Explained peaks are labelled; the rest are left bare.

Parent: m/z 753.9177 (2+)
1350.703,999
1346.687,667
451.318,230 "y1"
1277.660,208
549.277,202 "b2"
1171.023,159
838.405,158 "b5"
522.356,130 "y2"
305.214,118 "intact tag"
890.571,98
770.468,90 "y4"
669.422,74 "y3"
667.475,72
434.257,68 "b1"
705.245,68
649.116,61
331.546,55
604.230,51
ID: [TMTpro]-EDSTTFAK[TMTpro] [99%]
Modifications: a TMTpro tag on the N-terminus and a TMTpro tag on K8; Share of listed intensity explained: 31%; Backbone bonds with an ion: 6 of 7; Source protein: LIM domain only protein 7 (LMO7, Q8WWI1); Residues: 845-852; Precursor neutral mass: 1505.821 Da

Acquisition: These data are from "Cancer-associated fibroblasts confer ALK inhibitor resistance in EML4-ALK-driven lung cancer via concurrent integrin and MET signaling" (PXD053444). The sample material stems from Homo sapiens. The sample: run type: fraction series; extract: whole proteome (no phospho-enrichment); tmt channels: vehicle (DMSO) or ALK inhibitor (AL1), monoculture or coculture with fibroblasts, 4 replicates each; fraction: 10. The proteins underwent trypsin digestion. The spectra were recorded on Q Exactive.